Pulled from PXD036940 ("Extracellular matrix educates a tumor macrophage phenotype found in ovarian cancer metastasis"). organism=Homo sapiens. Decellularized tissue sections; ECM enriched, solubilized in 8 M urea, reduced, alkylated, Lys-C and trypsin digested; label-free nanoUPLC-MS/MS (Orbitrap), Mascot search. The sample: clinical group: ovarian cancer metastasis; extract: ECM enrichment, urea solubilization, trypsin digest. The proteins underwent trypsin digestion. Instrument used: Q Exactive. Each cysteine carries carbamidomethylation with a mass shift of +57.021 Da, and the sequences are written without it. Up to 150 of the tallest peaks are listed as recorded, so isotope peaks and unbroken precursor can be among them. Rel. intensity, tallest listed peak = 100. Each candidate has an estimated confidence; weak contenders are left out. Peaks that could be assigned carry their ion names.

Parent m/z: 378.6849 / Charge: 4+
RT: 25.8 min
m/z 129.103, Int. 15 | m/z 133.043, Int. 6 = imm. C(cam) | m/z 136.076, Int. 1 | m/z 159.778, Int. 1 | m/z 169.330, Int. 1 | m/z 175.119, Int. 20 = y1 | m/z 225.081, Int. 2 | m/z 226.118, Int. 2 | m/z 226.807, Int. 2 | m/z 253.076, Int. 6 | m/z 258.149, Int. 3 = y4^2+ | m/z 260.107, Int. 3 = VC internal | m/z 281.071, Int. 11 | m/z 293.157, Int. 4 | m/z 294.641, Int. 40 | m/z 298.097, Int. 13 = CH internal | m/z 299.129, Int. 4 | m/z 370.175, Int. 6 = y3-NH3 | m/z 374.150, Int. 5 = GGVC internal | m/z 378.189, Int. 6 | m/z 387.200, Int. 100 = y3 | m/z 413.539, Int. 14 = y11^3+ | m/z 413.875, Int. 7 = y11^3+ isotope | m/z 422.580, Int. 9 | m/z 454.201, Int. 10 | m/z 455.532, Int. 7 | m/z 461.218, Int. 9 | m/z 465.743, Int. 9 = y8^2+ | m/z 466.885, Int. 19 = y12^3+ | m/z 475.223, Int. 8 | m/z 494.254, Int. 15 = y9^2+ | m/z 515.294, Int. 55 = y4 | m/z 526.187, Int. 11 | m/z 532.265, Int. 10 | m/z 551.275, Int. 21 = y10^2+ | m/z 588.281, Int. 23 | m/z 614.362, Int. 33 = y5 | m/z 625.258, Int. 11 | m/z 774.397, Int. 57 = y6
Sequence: ICHNGGVCVKPDR [very strong, 99%]
Calculated monoisotopic mass: 1510.7133 Da
Matched intensity: 66%
Bonds covered: 10 of 12
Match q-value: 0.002
From protein: Latent-transforming growth factor beta-binding protein 4 (LTBP4, Q8N2S1)